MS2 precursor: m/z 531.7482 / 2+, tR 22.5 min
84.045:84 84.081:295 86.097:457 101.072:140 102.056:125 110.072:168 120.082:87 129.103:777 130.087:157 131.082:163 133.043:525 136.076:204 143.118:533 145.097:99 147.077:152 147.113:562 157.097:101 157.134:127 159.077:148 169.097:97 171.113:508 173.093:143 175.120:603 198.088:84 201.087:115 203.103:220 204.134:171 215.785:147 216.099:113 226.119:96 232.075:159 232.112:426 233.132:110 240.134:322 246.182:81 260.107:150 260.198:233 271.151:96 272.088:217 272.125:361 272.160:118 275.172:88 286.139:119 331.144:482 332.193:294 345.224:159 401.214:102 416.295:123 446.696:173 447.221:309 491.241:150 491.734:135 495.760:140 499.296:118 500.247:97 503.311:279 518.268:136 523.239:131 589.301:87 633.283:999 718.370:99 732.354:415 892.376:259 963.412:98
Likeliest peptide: VAC[+57.0215]VGEN[+0.9840]GAGK (0.99)
Theoretical neutral mass: 1061.4812 Da
Bonds covered: 9 of 10
Observed mass: 1061.482 Da
Order not fixed by the main ion series: G5-E6
Explained peaks: 633.283 = y7, 129.103 = y1-H2O, 147.113 = y1, 143.118 = a2, 133.043 = immonium C(cam), 171.113 = b2, 331.144 = b3, 732.354 = y8, 447.221 = y5, 84.081 = immonium K-NH3, 332.193 = y4, 892.376 = y9, 446.696 = y9^2, 204.134 = y2, 130.087 = y1-NH3, 523.239 = precursor-NH3^2, 102.056 = immonium E, 286.139 = int VGE, 963.412 = y10, 275.172 = y3, 84.045 = immonium E-H2O

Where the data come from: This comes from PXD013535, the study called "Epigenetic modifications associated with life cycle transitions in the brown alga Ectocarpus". Source organism: Ectocarpus siliculosus. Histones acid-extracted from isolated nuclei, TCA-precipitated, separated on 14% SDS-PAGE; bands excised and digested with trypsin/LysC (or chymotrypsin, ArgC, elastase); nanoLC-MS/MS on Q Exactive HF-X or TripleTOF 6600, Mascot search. Sample details: strain: Ec32; material: histones from isolated nuclei; extract: acid-extracted histones, SDS-PAGE gel band, protease digest. The protein sample was treated with trypsin for digestion. For these measurements the instrument was Q Exactive HF-X and fragmentation was done by HCD.